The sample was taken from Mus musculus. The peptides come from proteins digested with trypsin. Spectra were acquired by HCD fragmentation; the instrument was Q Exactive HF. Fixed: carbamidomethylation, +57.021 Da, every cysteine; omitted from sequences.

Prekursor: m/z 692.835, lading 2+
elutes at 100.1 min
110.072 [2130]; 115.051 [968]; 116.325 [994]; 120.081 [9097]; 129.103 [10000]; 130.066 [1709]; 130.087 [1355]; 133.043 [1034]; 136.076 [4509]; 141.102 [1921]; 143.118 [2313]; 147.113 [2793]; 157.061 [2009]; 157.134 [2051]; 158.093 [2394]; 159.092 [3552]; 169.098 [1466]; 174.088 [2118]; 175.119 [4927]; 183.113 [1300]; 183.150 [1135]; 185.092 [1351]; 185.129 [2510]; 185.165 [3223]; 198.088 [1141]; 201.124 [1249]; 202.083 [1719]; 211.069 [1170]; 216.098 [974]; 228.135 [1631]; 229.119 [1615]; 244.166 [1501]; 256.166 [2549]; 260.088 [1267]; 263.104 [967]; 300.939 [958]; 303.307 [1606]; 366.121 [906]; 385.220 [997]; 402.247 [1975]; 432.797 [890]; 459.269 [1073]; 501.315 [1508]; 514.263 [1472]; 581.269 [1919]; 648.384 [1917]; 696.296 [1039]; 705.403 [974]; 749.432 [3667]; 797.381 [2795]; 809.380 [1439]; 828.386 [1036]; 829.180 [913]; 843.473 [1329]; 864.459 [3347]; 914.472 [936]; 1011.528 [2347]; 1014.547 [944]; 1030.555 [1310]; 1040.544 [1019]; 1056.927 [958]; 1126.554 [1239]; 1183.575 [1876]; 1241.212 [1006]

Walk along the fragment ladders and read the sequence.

Precursor record: m/z 692.835 | charge 2+ | neutral mass 1383.655 Da.

Reading the y ions from the C-terminus, with water plus a proton (19.018) as the start:
y1 175.119: +156.101 = R
y3 402.247: +227.128 = a gap (could be A + R, or L/I + N, or Q + V, in either order)
y4 501.315: +99.068 = V
y5 648.384: +147.069 = F
y6 749.432: +101.048 = T
y7 864.459: +115.027 = D
y8 1011.528: +147.069 = F
y9 1126.554: +115.026 = D
y10 1183.575: +57.021 = G
The last y ion falls 201.09 short of MH+, which corresponds to a gap (could be N + S, in either order)

Partial sequence: <gap 201.09>GDFDTFV<gap 227.128>R.

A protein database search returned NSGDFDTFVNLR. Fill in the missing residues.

201.09: NS, 201.075 by calculation
227.128: NL, 227.127 by calculation
Peptide mass: 1383.642 Da (calculated).

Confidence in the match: 90%
Assigned peaks:
- 175.119: y1
- 402.247: y3
- 501.315: y4
- 648.384: y5
- 749.432: y6
- 864.459: y7
- 1011.528: y8
- 1126.554: y9
- 1183.575: y10
- 202.083: b2
- 158.093: y1-NH3
- 385.220: y3-NH3
- 174.088: a2
- 260.088: int SGD
- 120.081: imm. F